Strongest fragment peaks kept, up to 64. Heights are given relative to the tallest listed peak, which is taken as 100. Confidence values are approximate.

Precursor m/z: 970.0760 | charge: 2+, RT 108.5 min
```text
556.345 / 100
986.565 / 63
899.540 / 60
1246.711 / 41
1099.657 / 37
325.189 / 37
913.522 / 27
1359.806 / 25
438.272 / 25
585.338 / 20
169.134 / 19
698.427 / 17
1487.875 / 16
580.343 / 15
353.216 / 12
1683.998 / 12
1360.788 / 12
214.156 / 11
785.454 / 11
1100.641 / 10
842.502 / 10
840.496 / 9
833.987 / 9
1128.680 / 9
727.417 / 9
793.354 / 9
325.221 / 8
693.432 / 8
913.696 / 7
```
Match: AALPVQLFISPFVPVNVK
Reliability: 99%
PTMs: none
Molecular formula: C95H151N21O22
Calculated mass: 1938.1343 Da
Precursor error: +1.6 ppm
Share of listed intensity explained: 81%
Backbone bonds with an ion: 9 of 17
Source protein: Protein ROD1 (ROD1, Q02805)
Location: 384-401
Precursor neutral mass: 1938.137 Da
Order not shown by the fragments: A1-L3, P11-V13, P14-K18
Labelled peaks:
- y5, 556.35
- y9, 986.57
- y8, 899.54
- y11, 1246.71
- y10, 1099.66
- internal-PVQ, 325.19
- y12, 1359.81
- internal-LPVQ, 438.27
- internal-PVQLF, 585.34
- internal-PVQLFI, 698.43
- y13, 1487.88
- b6, 580.34
- b4, 353.22
- y15, 1684.00
- y7-NH3, 785.45
- y15++, 842.50
- b8, 840.50
- y15-NH3++, 833.99
- b7, 693.43

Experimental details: The sample was obtained from Saccharomyces cerevisiae. Sample details: treatment: anti-FLAG pull-down (bait Xrn1-FLAG); extract: SDS-PAGE in-gel tryptic digest. Digestion enzyme: trypsin. The fragmentation method was HCD, and the measurements were made on Q Exactive.